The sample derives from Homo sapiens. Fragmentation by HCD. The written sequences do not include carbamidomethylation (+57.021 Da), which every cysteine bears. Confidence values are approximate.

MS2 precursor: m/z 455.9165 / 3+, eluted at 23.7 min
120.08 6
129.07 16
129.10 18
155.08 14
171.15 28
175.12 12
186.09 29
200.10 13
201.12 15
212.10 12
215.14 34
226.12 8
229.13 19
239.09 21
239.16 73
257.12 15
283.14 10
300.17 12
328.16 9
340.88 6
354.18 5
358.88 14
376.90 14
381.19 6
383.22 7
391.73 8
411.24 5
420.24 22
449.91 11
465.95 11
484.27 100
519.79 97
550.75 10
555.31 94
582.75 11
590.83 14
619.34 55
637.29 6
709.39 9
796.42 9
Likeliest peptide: GAGAAAGAGPGSLPRGV (90%)
Modified residues: none
Precursor mass error: +8.5 ppm
Share of listed intensity explained: 61%
Bond coverage: 7 of 16
Species: Homo sapiens
Stretches of unproven order: G1-A2, G7-A8, P10-V17
Fragment annotation:
120.08 6 ?
129.07 16 b2
129.10 18 ?
155.08 14 internal-GP
171.15 28 ?
175.12 12 ?
186.09 29 b3
200.10 13 internal-AGA
201.12 15 ?
212.10 12 ?
215.14 34 ?
226.12 8 internal-AGP
229.13 19 a4
239.09 21 ?
239.16 73 ?
257.12 15 b4
283.14 10 internal-GAGP
300.17 12 ?
328.16 9 ?
340.88 6 ?
354.18 5 ?
358.88 14 ?
376.90 14 ?
381.19 6 b6-H2O
383.22 7 y8-NH3++
391.73 8 y8++
411.24 5 ?
420.24 22 y9++
449.91 11 prec-H2O+++
465.95 11 ?
484.27 100 y11++
519.79 97 y12++
550.75 10 ?
555.31 94 y13++
582.75 11 ?
590.83 14 y14++
619.34 55 y15++
637.29 6 ?
709.39 9 ?
796.42 9 ?